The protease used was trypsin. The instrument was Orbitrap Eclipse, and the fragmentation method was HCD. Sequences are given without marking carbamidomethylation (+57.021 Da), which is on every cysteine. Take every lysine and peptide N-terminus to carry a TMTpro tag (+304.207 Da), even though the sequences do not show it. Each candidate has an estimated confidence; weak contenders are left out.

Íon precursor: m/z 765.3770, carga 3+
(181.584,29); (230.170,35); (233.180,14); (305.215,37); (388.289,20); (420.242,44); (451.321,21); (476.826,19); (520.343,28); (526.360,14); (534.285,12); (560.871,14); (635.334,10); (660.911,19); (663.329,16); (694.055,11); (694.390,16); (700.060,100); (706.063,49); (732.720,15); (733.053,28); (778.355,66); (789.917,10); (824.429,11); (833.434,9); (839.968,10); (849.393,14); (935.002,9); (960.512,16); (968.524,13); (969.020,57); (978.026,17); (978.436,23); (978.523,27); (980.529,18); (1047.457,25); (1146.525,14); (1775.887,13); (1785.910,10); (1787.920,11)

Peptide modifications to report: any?
Yes, list phosphorylation on S7 and phosphorylation on S10.

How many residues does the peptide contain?
Residues: 11.

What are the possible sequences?
DNEDAES[+79.9663]VKS[+79.9663]K
Estimated confidence: 99%

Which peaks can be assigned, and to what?
305.215 tag ion; 420.242 b1; 451.321 y1; 476.826 y3-H3PO4^2+; 520.343 y2-H3PO4; 526.360 y4-H3PO4^2+; 534.285 b2; 635.334 a3; 663.329 b3; 732.720 parent-H3PO4^3+; 733.053 parent-H3PO4^3+ iso1; 778.355 b4; 789.917 b9-H3PO4^2+; 849.393 b5; 978.436 b6; 1047.457 b7-H3PO4; 1146.525 b8-H3PO4

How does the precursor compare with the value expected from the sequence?
Compared with the calculated m/z (765.3760), the error amounts to +1.3 ppm.

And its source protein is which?
Knob-associated histidine-rich protein (P13817), residues 397 to 407 (not unique: other genes encoding it, 2).

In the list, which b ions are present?
b1, b2, b3, b4, b5 and b6.